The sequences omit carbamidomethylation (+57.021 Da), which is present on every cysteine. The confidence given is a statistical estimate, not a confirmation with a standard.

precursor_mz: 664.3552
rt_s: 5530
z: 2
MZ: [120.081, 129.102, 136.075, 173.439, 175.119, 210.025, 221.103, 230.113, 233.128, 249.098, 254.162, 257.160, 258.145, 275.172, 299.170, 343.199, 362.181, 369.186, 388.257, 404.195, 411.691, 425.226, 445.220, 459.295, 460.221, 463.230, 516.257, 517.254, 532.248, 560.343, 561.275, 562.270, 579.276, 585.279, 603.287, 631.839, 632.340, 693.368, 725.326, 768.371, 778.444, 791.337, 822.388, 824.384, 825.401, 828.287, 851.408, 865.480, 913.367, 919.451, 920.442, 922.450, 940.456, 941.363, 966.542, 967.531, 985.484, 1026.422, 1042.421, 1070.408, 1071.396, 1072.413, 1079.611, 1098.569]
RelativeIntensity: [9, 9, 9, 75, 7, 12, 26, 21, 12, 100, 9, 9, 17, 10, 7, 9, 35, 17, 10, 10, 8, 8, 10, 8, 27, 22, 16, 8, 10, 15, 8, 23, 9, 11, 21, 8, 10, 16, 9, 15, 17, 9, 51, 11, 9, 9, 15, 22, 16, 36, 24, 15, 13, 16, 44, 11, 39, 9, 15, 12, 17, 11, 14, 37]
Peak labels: {"y2+ +QK": 275.172, "y3+ +I": 388.257, "y4+ +A": 459.295, "y5+ +T": 560.343, "y7+ +AF": 778.444, "y8+ +S": 865.480, "y10+ +LT": 1079.611, "b2+ +(-17.03)-QH": 249.098, "b3+ +L": 362.181, "b4+ +T": 463.230, "b7+ +SAF": 768.371, "b9+ +TA": 940.456, "y1-H2O+": 129.102, "y2-H2O+": 257.160, "y2-NH3+": 258.145, "b4-H2O+": 445.220, "b5-H2O+": 532.248, "b6-H2O+": 603.287, "b8-H2O+": 851.408, "b9-H2O+": 922.450, "a2+": 221.103, "Imm-F": 120.081}
Proposed peptides:
1. (-17.03)-QHLTSAFTAIQK 99%
Mods: cyclisation to pyroglutamate on the N-terminus; Formula: C60H94N16O18; Mass error: +2.0 ppm; Intensity explained: 37%; Bond coverage: 8 of 11; Protein match: Coiled-coil domain containing 30 (Ccdc30, A0A571BEJ8); Protein positions: 38-49; Taxon: Mus musculus; Order not shown by the fragments: Q1-H2, A6-F7, Q11-K12

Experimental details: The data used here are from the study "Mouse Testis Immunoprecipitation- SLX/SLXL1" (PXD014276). Species sampled: Mus musculus. Protease: trypsin. Peptides were fragmented with HCD.